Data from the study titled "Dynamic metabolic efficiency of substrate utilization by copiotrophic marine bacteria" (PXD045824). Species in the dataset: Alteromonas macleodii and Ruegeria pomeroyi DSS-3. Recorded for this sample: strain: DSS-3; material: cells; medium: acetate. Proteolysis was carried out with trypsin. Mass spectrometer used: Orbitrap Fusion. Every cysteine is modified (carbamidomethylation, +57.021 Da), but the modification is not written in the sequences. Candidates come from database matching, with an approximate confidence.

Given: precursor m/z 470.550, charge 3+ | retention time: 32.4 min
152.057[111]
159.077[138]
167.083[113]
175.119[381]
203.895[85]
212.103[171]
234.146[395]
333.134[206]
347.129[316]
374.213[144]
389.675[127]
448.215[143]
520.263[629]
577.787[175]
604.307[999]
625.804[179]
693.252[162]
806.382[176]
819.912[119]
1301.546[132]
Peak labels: internal TG (159.077); y(1)+ (175.119); b(6)++ (347.129); y(4)+ (448.215); y(6)+ (604.307); b(6)+ (693.252)
Sequence: GSNHCHIGVTGDR 0.90
Mods: only the fixed ones | Molecular formula: C55H88N22O20S | Calculated mass: 1408.6266 Da | Source protein: N-acetyl-gamma-glutamyl-phosphate reductase (argC, Q5LS92) | Order not shown by the fragments: G1-H6, G8-V9, T10-D12